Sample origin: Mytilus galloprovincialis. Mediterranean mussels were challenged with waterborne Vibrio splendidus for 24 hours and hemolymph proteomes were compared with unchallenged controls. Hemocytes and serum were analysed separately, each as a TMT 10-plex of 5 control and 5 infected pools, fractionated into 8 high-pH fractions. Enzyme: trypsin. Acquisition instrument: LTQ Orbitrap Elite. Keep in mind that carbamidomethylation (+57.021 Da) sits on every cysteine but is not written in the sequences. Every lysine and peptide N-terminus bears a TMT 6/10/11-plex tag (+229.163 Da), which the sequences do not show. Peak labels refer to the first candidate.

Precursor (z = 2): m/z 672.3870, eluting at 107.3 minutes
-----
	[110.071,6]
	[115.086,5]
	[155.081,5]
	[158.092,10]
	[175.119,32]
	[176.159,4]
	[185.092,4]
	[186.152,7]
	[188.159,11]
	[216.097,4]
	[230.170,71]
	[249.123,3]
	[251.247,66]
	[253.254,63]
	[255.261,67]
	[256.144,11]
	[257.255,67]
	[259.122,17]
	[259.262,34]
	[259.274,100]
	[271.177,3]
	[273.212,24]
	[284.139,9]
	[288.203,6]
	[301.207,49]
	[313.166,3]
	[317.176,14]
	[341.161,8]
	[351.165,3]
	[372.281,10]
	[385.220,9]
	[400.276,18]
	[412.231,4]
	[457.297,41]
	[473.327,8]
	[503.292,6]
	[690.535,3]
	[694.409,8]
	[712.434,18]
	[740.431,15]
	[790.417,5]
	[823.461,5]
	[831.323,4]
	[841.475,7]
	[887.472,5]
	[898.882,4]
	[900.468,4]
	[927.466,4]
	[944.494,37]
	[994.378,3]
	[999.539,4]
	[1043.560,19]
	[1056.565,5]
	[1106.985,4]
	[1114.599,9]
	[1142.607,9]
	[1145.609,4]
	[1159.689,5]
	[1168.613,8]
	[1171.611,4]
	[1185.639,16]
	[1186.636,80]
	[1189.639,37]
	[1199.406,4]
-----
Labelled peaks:
m/z 175.119: y1
m/z 288.203: y2
m/z 503.292: y4
m/z 790.417: y6
m/z 887.472: y7
m/z 944.494: y8
m/z 1043.560: y9
m/z 301.207: b1
m/z 400.276: b2
m/z 457.297: b3
m/z 740.431: b5
m/z 841.475: b6
m/z 1056.565: b8
m/z 158.092: y1-NH3
m/z 271.177: y2-NH3
m/z 385.220: y3-NH3
m/z 927.466: y8-NH3
m/z 823.461: b6-H2O
m/z 273.212: a1
m/z 372.281: a2
m/z 712.434: a5
m/z 341.161: int. GPW
m/z 230.170: tag ion
Proposed peptide: AVGPWTTNLR [near certain]
PTMs: only the fixed ones; Calculated mass: 1342.7560 Da; Precursor error: +2.5 ppm; Matched intensity: 36%; Backbone bonds with an ion: 8 of 9; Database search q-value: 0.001